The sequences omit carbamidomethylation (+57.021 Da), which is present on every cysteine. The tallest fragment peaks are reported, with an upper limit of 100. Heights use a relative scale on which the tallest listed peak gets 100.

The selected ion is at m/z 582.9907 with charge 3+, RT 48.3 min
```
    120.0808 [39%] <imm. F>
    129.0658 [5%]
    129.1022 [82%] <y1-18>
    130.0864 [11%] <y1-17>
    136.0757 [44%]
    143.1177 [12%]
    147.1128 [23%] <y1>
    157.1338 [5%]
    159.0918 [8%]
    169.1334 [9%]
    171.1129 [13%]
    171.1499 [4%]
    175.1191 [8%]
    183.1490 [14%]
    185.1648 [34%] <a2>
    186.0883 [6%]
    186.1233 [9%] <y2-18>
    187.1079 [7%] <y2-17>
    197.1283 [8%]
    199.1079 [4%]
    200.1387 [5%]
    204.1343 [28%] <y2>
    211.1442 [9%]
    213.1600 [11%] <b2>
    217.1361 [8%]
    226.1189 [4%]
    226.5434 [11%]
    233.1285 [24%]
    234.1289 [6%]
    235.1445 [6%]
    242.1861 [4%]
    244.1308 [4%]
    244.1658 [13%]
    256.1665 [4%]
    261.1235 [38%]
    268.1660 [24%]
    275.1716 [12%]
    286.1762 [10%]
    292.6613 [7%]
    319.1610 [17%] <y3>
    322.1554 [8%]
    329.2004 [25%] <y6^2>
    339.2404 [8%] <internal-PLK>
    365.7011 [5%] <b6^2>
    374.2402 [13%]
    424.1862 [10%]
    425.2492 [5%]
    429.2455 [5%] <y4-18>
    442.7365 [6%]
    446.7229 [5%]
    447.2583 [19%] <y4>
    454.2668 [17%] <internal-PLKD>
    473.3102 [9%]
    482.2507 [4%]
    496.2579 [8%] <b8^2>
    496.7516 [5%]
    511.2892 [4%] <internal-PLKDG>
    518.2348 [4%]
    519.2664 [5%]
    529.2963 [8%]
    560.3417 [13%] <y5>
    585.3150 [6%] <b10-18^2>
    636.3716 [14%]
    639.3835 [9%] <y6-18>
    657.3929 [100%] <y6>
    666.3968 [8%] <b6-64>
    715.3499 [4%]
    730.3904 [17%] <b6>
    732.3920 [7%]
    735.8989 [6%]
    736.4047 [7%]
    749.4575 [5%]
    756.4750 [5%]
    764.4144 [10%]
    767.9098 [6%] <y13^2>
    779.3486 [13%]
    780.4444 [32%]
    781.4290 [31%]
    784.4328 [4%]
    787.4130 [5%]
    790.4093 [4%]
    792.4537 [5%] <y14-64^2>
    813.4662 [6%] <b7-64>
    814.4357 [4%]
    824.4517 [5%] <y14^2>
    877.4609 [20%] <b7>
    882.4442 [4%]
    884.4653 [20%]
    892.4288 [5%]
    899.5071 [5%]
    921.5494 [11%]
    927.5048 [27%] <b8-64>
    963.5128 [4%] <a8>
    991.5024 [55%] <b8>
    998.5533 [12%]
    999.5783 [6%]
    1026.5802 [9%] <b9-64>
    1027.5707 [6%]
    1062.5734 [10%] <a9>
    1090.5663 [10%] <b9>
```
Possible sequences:
#1 VIM[+15.9949]RVDFNVPLKDGK (confidence 99%)
Calculated mass: 1745.9498 Da; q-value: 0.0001; Source protein: Phosphoglycerate kinase (pgk, H9UA74); Taxon: Fervidobacterium pennivorans; Observed mass: 1745.950 Da

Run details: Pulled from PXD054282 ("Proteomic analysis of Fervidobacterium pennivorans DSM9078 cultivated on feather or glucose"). The sample originates from Fervidobacterium pennivorans DSM 9078. Recorded for this sample: strain: DSM 9078; genome: CP003260. The digestion used trypsin. Data were collected on Orbitrap Exploris 480.